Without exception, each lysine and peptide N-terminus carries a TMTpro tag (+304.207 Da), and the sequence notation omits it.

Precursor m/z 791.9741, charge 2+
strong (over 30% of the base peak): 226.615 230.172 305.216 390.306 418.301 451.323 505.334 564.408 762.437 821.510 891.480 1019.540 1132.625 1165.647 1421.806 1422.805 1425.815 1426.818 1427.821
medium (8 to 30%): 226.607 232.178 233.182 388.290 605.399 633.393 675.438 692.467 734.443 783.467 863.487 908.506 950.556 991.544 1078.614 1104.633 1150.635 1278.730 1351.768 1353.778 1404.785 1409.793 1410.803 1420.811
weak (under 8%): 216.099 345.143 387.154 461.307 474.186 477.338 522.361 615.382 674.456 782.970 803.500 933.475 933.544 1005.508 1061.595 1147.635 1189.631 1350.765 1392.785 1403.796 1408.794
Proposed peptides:
* LSQEEQLK: 99%
Molecular formula: C57[13C]14H121N13[15N]4O22
Monoisotopic mass: 1581.9223 Da
Mass error: +7.2 ppm
Share of listed intensity explained: 54%
Bonds covered: 7 of 7
From protein: PH and SEC7 domain-containing protein 3 (Psd3, Q2PFD7)
Protein positions: 916-923
Taxon: Mus musculus
Precursor neutral mass: 1581.934 Da
Assignments: 216.099 [int(SQ)], 305.216 [intact tag], 345.143 [int(SQE)], 387.154 [int(QEE)], 390.306 [a1], 418.301 [b1], 451.323 [y1], 474.186 [int(SQEE)], 477.338 [a2], 505.334 [b2], 564.408 [y2], 605.399 [a3], 615.382 [b3-18], 633.393 [b3], 674.456 [y3-18], 675.438 [y3-17], 692.467 [y3], 734.443 [a4], 762.437 [b4], 782.970 [prec-18(2+)], 783.467 [prec-17(2+)], 803.500 [y4-18], 821.510 [y4], 863.487 [a5], 891.480 [b5], 950.556 [y5], 991.544 [a6], 1019.540 [b6], 1061.595 [y6-17], 1078.614 [y6], 1104.633 [a7], 1132.625 [b7], 1147.635 [y7-18], 1165.647 [y7]

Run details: In terms of species, the sample is from Mus musculus. Neocortex tissue fractions run on short gels, in-gel trypsin digestion, TMT 18-plex labelling, pooling, basic pH reverse phase fractionation, nano C18 LC-MS/MS (90 min gradient) in data-dependent HCD mode on an Orbitrap. Sample details: run type: fraction series; material: neocortex; fraction: basic pH fraction 64. Digest: trypsin. Which instrument and fragmentation? Orbitrap Exploris 480 and HCD.